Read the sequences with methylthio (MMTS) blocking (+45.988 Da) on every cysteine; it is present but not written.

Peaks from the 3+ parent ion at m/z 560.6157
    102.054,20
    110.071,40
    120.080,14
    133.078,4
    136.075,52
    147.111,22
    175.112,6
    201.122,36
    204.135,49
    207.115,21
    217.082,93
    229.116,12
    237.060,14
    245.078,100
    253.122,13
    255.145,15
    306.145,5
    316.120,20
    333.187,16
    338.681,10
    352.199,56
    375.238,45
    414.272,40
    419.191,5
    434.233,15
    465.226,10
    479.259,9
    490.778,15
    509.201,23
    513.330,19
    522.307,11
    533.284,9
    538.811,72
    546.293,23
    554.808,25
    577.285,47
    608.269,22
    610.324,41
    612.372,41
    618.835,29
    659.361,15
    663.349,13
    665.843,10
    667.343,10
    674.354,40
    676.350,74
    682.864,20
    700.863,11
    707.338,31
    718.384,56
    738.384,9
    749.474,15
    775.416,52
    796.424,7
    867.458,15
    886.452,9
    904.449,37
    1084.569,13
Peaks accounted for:
  255.145 y2 +HV
  352.199 y3 +P
  522.307 y5 +GL
  659.361 y6 +H
  796.424 y7 +H
  867.458 y8 +A
  434.233 y8++
  490.778 y9++ +L
  554.808 y10++ +Q
  618.835 y11++ +Q
  682.864 y12++ +Q
  718.384 y13++ +A
  479.259 y13+++
  245.078 b2 +DE
  316.120 b3 +A
  608.269 b11++
  546.293 y10-NH3++
  610.324 y11-NH3++
  674.354 y12-NH3++
  217.082 a2
  102.054 imm E
  110.071 imm H
Ranked matches: {"DEAQQQLAHHGLPHV": "99%"}
Modifications: none
Molecular formula: C72H110N24O23
Calculated mass: 1678.8176 Da
Organism: Heligmosomoides polygyrus
Precursor neutral mass: 1678.825 Da
Cleavage: one end was not made by the enzyme
Residues whose order the peaks leave open: D1-E2, H14-V15

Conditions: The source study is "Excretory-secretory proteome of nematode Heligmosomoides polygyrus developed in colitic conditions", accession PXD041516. Taxon: Heligmosomoides polygyrus bakeri. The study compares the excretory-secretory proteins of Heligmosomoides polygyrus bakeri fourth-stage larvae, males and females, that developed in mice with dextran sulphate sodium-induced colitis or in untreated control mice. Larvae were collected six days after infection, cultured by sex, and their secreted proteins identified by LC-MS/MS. Proteins were subjected to digestion with trypsin. For these measurements the instrument was LTQ Orbitrap Elite.